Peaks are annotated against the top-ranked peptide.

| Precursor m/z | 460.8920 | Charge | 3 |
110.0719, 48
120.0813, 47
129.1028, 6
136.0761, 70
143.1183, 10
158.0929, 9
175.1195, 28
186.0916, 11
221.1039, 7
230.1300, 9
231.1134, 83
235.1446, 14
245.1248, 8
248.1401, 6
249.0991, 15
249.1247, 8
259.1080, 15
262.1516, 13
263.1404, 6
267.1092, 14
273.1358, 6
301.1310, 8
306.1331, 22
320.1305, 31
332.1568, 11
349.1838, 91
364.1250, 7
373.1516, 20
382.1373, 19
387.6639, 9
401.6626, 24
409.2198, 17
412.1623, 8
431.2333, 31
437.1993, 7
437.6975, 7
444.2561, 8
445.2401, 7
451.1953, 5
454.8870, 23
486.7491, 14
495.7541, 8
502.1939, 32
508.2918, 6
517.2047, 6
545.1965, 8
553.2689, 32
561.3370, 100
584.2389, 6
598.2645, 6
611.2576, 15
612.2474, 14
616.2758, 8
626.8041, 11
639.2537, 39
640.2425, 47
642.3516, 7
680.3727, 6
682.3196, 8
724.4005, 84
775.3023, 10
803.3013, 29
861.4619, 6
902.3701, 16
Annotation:
ion	m/z
y1	175.1195
y2	262.1516
y3	349.1838
y5	561.3370
y6	724.4005
y7	861.4619
y7++	431.2333
y8++	495.7541
y9++	553.2689
y10++	626.8041
y1-NH3	158.0929
y2-NH3	245.1248
y3-NH3	332.1568
y4-H2O	444.2561
y4-NH3	445.2401
y8-H2O++	486.7491
b2-NH3	259.1080
b3-H2O	373.1516
b4-H2O	502.1939
b5-H2O	639.2537
b5-NH3	640.2425
b5-H2O++	320.1305
b6-NH3	803.3013
b6-H2O++	401.6626
b7-NH3	902.3701
b7-H2O++	451.1953
a2	248.1401
precursor-H2O+++	454.8870
int(YV-CO)	235.1446
int(EH-H2O)	249.0991
int(YV)	263.1404
int(EH)	267.1092
int(HY-CO)	273.1358
int(HY)	301.1310
int(DEH-H2O)	364.1250
int(DEH)	382.1373
int(DEHY)	545.1965
H immonium	110.0719
F immonium	120.0813
Y immonium	136.0761
Top hit: QFDEHYVLSSR
Conf.: high
Mods: none
Elemental formula: C61H89N17O20
Source protein: Creatine kinase S-type, mitochondrial (CKMT2, P17540)
Protein's organism: Homo sapiens
Measured neutral mass: 1379.654 Da
Residues the ladder does not order: V7-L8

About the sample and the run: The sample was obtained from Homo sapiens. Precursor fragmentation: HCD.